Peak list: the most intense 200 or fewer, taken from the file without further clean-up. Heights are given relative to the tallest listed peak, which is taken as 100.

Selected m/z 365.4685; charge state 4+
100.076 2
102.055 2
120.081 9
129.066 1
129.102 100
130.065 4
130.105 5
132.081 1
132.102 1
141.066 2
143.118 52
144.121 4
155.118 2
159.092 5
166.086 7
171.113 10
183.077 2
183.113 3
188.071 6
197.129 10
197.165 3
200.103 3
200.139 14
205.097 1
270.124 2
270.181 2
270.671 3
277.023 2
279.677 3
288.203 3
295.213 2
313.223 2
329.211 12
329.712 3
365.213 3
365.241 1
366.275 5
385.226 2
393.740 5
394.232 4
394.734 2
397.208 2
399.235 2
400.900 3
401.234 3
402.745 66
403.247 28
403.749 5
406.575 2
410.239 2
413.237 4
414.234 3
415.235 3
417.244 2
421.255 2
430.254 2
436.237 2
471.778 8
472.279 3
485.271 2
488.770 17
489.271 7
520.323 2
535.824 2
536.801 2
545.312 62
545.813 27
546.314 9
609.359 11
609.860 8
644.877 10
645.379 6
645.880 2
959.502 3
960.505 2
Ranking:
- AVAKIGDQRVRVF	very high
Modifications: none; Monoisotopic mass: 1457.8467 Da; Precursor error: -1.2 ppm; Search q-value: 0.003; Observed mass: 1457.845 Da
Annotation: Imm-F = 120.08 | a2 = 143.12 | a2 isotope = 144.12 | y1 = 166.09 | b2 = 171.11 | int AK = 200.14 | int AKI = 313.22 | y6-17^2 = 394.23 | y6-17^2 isotope = 394.73 | y6^2 = 402.75 | y3-18 = 403.25 | y10^3 = 406.58 | int KIGD = 414.23 | y3 = 421.26 | y11^3 = 430.25 | y8^2 = 488.77 | y8^2 isotope = 489.27 | y4 = 520.32 | y9-17^2 = 536.80 | y9^2 = 545.31 | y9^2 isotope = 545.81 | y9^2 2nd isotope = 546.31 | y10^2 = 609.36 | y10^2 isotope = 609.86 | y11^2 = 644.88 | y11^2 isotope = 645.38 | y11^2 2nd isotope = 645.88 | y8-17 = 959.50 | y8-17 isotope = 960.51

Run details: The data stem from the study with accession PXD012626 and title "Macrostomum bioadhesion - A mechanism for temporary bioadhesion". Biological source: Macrostomum lignano. The sample: strain: DV1; material: adhesive footprints. Protease used: chymotrypsin. Fragmentation by HCD; spectra measured on Q Exactive.